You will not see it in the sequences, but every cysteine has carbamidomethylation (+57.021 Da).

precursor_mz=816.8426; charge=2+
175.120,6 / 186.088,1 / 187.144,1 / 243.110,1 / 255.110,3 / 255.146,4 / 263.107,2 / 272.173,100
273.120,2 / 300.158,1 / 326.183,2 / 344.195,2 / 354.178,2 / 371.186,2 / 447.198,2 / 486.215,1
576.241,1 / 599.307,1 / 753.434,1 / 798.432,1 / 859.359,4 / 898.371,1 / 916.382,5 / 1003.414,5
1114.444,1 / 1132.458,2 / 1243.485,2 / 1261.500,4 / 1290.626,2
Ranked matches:
#1 AGGSVEESGPGEEFGHS, probability 0.99
Mods: none
Elemental formula: C67H97N19O29
Mass error: +0.4 ppm
Bond coverage: 10 of 16
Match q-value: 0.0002
Protein match: DUF3027 domain-containing protein (SRIMR7_16030, A0ABY3Z134)
Protein positions: 291-307
Taxon: Streptomyces rimosus
Precursor neutral mass: 1631.671 Da
Order taken from the database: A1-G3, P10-E12, F14-G15, H16-S17
Marked peaks:
916.38: y9
1003.41: y10
1261.50: y12
859.36: y8
255.11: b4-H2O
1243.49: y12-H2O
354.18: b5-H2O
1132.46: y11
447.20: y4
273.12: b4
1114.44: y11-H2O
576.24: y5
186.09: b3
243.11: y2
898.37: y9-H2O

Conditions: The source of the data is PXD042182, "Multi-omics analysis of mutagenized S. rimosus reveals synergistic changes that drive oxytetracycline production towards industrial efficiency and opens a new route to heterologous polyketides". The sample originates from Streptomyces rimosus subsp. rimosus. Sample conditions: material: cells. Digested with trypsin. The instrument was Q Exactive HF. Fragment m/z values are singly charged equivalents where a charge could be assigned, and as recorded otherwise.